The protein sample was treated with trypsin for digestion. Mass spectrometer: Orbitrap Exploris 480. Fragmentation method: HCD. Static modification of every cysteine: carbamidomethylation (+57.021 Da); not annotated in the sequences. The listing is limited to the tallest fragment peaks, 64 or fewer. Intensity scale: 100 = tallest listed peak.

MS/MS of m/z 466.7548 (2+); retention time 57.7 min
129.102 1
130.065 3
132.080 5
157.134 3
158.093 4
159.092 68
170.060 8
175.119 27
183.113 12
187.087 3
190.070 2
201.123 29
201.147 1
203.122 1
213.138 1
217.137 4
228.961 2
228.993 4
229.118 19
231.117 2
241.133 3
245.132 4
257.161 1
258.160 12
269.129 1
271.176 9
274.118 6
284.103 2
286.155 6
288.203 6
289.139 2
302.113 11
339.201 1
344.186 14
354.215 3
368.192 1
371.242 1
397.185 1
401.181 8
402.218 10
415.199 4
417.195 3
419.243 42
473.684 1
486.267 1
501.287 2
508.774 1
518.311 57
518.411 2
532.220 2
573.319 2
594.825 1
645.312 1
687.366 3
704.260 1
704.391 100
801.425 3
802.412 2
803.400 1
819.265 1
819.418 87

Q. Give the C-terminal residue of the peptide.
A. R, arginine.

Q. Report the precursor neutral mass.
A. Subtract 1.00728 from the m/z and multiply the result by 2: 931.495 Da.

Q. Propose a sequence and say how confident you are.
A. IDWVMLR
Match probability: 99%

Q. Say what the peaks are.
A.
m/z 704.391: y(5)
m/z 819.418: y(6)
m/z 159.092: immonium W
m/z 518.311: y(4)
m/z 419.243: y(3)
m/z 201.123: a(2)
m/z 175.119: y(1)
m/z 229.118: b(2)
m/z 344.186: y(5)-NH3 2+
m/z 258.160: internal WV-CO
m/z 302.113: internal DW
m/z 402.218: y(3)-NH3
m/z 271.176: y(2)-NH3
m/z 401.181: internal DWV
m/z 288.203: y(2)
m/z 286.155: internal WV
m/z 274.118: internal DW-CO
m/z 217.137: internal ML-CO
m/z 245.132: internal ML
m/z 415.199: b(3)
m/z 158.093: y(1)-NH3
m/z 687.366: y(5)-NH3
m/z 417.195: internal WVM
m/z 231.117: internal VM
m/z 532.220: internal DWVM
m/z 501.287: y(4)-NH3
m/z 397.185: b(3)-H2O
m/z 203.122: internal VM-CO
m/z 645.312: b(5)

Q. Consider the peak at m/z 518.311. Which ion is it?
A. That's y(4) at m/z 518.311, in other words the last 4 residues (VMLR), charge 1+.

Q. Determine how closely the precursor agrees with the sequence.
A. Compared with the calculated m/z (466.7548), the error amounts to +0.1 ppm.